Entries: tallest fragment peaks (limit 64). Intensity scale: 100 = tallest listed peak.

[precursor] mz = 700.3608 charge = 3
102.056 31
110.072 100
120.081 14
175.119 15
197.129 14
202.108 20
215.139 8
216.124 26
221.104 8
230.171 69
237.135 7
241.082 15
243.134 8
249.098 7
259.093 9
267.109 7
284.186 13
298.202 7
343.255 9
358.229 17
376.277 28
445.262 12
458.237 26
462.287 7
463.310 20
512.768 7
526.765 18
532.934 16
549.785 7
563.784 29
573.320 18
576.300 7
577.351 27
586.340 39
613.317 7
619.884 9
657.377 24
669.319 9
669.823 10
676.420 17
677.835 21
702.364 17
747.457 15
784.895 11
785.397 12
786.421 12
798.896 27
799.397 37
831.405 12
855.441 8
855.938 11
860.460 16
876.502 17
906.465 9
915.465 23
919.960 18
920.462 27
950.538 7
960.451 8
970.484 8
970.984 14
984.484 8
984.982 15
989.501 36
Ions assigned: 102.056 [imm(E)]; 110.072 [imm(H)]; 230.171 [whole tag]; 243.134 [y2-H2O]; 358.229 [b1]; 445.262 [b2]; 573.320 [b3]; 669.319 [b9-NH3^2]; 669.823 [b9-NH3^2+i]; 677.835 [b9^2]; 702.364 [b4]; 798.896 [b11^2]; 799.397 [b11^2+i]; 831.405 [b5]; 855.441 [b12^2]; 855.938 [b12^2+i]; 919.960 [b13^2]; 920.462 [b13^2+i]; 960.451 [b6]; 984.484 [b14^2]; 984.982 [b14^2+i]
Best candidate: (tmt)-QSQEEETHRLEIEEL
Match confidence: 90%
Modified residues: a TMT 6/10/11-plex tag on the N-terminus | Elemental formula: C85[13C]4H144N23[15N]O34 | Bond coverage: 11 of 14 | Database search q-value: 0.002 | Source protein: Titin (Ttn, A2ASS6) | Taxon: Mus musculus | Precursor neutral mass: 2098.061 Da | Residues the ladder does not order: T7-R9, L10-E11

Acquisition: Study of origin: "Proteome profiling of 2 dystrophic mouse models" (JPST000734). organism=Mus musculus. Experimental condition: strain: C57BL/6 background; material: tibialis anterior muscle; health: mixed: healthy and Duchenne muscular dystrophy models; multiplexed genotypes: wild type, mdx, mdx52 (3 mice each); fraction: IEF fraction 42. Peptides were produced with trypsin as the protease. For these measurements the instrument was Q Exactive and fragmentation was done by HCD.